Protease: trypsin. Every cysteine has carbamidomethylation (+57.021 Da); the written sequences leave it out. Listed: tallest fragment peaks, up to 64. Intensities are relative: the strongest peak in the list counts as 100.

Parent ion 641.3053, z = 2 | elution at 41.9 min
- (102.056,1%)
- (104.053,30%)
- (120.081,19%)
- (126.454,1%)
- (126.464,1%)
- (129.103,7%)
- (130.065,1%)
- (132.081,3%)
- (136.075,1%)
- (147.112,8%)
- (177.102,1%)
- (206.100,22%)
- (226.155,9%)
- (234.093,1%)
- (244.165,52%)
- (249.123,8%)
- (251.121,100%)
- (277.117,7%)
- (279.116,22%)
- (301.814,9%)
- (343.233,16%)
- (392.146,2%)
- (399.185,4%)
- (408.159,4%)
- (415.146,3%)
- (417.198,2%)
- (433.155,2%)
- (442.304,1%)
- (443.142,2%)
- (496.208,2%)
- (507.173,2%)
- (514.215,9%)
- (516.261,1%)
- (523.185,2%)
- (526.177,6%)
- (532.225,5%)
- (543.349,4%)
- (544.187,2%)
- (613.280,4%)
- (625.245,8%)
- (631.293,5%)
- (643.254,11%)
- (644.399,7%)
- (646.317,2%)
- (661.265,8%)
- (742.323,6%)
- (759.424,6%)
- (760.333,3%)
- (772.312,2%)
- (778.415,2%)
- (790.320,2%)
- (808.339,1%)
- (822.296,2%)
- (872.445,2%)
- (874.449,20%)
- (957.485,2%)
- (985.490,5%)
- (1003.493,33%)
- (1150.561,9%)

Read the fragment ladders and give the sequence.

The precursor ion (m/z 641.3053, charge 2+) has a neutral mass of 1280.596 Da.

y series, reading in from the C-terminus, initial value water plus a proton (19.018):
y1 147.112: +128.094 = K
y2 244.165: +97.053 = P
y3 343.233: +99.068 = V
y4 442.304: +99.071 = V
y5 543.349: +101.045 = T
y6 644.399: +101.050 = T
y7 759.424: +115.025 = D
y8 874.449: +115.025 = D
y9 1003.493: +129.044 = E
y10 1150.561: +147.068 = F
What is left from the last y ion to MH+: 131.04 = M

b-ion ladder, read starting at the N-terminus, from a single proton (1.007):
b2 279.116: +278.109 = a gap that fits D + Y, or F + M (order open)
b3 408.159: +129.043 = E
b4 523.185: +115.026 = D

The peptide comes out as MFEDDTTVVPK, calculated mass 1280.596 Da.

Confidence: 99%
Matched peaks:
251.121  a2
244.165  y2
1003.493  y9
104.053  M immonium
279.116  b2
874.449  y8
120.081  F immonium
343.233  y3
1150.561  y10
226.155  y2-H2O
249.123  int FE-CO
147.112  y1
277.117  int FE
129.103  y1-H2O
644.399  y6
759.424  y7
985.490  y9-H2O
543.349  y5
408.159  b3
392.146  int FED
507.173  int FEDD
433.155  int DDTT
417.198  int DTTV
523.185  b4
822.296  b7-H2O
102.056  E immonium
442.304  y4